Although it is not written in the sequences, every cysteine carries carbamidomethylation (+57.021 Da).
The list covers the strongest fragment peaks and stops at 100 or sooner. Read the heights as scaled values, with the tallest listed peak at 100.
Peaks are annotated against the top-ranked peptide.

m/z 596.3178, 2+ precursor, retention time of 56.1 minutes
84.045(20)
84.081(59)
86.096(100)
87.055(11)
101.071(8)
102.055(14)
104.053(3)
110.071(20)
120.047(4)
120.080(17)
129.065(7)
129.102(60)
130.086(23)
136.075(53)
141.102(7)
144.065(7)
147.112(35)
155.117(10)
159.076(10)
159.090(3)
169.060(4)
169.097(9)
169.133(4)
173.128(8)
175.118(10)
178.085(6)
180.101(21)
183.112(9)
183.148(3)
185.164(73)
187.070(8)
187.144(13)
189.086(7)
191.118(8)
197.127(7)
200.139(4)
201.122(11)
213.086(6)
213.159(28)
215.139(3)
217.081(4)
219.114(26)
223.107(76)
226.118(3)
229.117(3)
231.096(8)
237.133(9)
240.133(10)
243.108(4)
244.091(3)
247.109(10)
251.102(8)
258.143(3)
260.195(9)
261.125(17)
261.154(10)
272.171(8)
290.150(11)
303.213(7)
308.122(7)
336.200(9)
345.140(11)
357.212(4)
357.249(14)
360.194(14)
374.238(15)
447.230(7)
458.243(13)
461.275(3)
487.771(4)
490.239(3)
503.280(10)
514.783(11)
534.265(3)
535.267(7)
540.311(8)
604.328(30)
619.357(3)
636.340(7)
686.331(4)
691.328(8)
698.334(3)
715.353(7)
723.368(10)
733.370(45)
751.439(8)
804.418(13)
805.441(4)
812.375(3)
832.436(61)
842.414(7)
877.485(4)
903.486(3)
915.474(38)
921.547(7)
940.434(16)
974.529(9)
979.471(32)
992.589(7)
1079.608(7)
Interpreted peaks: {"147.11": "y1 +K", "260.20": "y2 +I", "374.24": "y3 +N", "503.28": "y4 +E", "604.33": "y5 +T", "733.37": "y6 +E", "832.44": "y7 +V", "979.47": "y8 +M[Oxidation]", "490.24": "y8^2+", "213.16": "b2 +VL", "360.19": "b3 +M[Oxidation]", "129.10": "y1-H2O", "130.09": "y1-NH3", "357.21": "y3-NH3", "715.35": "y6-H2O", "915.47": "y8-CH4SO", "458.24": "y8-CH4SO^2+", "185.16": "a2", "345.14": "internal TEN", "84.05": "imm(E-H2O)", "84.08": "imm(K-NH3)", "86.10": "imm(L/I)", "87.06": "imm(N)", "102.06": "imm(E)", "104.05": "imm(M)"}
Shortlist:
- VLM[Oxidation]VETENIK 0.99
Modifications: oxidation on M3
Formula: C51H90N12O18S
Calculated monoisotopic mass: 1190.6217 Da
Matched intensity: 51%
Bond coverage: 8 of 9
Neutral mass: 1190.621 Da

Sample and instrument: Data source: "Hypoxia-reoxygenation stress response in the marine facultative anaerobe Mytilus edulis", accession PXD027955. The sample under study is from Mytilus edulis. Sample conditions: material: digestive gland mitochondria; extract: phosphoprotein enrichment; treatment: hypoxia-reoxygenation (10 min anoxia, 15 min reoxygenation). Digestion of the proteins employed trypsin. The measurements were made on Q Exactive.